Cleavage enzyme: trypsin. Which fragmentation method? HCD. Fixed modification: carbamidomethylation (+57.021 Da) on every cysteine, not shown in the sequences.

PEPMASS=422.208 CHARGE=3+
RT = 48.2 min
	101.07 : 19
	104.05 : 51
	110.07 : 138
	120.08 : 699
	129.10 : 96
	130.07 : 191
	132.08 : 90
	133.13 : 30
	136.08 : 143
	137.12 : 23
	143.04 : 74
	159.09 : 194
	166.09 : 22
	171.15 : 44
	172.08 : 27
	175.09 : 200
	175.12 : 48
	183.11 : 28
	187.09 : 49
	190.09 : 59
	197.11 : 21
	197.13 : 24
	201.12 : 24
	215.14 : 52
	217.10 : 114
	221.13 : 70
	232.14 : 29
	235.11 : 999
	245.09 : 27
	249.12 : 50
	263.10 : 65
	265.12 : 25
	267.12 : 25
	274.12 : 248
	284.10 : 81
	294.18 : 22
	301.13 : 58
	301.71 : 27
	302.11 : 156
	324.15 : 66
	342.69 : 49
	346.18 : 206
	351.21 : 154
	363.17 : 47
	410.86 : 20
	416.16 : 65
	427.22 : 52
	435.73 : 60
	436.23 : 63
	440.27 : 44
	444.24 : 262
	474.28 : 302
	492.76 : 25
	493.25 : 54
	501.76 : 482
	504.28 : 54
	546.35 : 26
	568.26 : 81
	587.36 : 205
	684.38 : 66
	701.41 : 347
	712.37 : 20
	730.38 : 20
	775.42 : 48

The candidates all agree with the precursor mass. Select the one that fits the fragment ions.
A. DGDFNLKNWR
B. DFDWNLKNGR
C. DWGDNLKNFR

Option: B; peptide: DFDWNLKNGR.

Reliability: 99%
Peaks accounted for: 120.08 = imm(F); 159.09 = imm(W); 175.12 = y_1; 232.14 = y_2; 235.11 = a_2; 245.09 = b_2-H2O; 263.10 = b_2; 274.12 = internal DW-CO; 294.18 = y_5++; 301.13 = internal WN; 302.11 = internal DW; 342.69 = y_6-NH3++; 346.18 = y_3; 351.21 = y_6++; 416.16 = internal DWN; 435.73 = y_7-NH3++; 436.23 = y_7-NH3++ isotope; 444.24 = y_7++; 474.28 = y_4; 492.76 = y_8-H2O++; 493.25 = y_8-NH3++; 501.76 = y_8++; 587.36 = y_5; 684.38 = y_6-NH3; 701.41 = y_6